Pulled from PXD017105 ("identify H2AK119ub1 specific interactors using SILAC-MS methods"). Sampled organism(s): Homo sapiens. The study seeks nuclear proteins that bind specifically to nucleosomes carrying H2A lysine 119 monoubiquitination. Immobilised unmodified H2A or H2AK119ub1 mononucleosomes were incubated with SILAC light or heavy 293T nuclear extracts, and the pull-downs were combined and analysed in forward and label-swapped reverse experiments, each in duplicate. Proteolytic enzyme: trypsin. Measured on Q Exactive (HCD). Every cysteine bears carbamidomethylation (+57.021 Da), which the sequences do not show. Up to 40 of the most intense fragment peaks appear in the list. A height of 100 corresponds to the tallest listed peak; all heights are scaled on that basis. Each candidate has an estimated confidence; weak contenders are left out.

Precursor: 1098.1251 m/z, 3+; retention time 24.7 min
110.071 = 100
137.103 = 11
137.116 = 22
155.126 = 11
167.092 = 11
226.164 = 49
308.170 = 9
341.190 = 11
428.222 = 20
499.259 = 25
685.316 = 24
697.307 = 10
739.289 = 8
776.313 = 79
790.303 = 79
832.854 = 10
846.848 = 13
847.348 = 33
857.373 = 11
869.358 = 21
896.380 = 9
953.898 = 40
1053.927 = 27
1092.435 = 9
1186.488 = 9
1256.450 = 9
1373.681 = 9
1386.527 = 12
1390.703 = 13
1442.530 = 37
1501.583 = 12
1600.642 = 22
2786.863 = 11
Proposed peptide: SR[+10.0083]GEQEGDEEEEGHIVDAEAEEGDADASDAK[+8.0142] [99%]
PTMs: a heavy SILAC label on R2 and a heavy SILAC label on K31
Error: +0.3 ppm
Share of listed intensity explained: 73%
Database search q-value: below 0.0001
Protein match: DNA-directed RNA polymerase I subunit RPA1 (POLR1A, O95602)
Organism: Homo sapiens
Stretches of unproven order: S1-E6, G7-D8, E9-G13, A18-E19, A20-E22, G23-D24, A25-D26
Peak labels: Imm-H 110.071, y1-18 137.116, y1 155.126, y2 226.164, internal GHI 308.170, y3 341.190, y4 428.222, y5 499.259, y7 685.316, b6 697.307, b14^2 790.303, b15^2 846.848, y9 857.373, b8 869.358, b16^2 896.380, b17^2 953.898, b19^2 1053.927, precursor-17^3 1092.435, y12 1186.488, b13 1442.530, y15 1501.583, y16 1600.642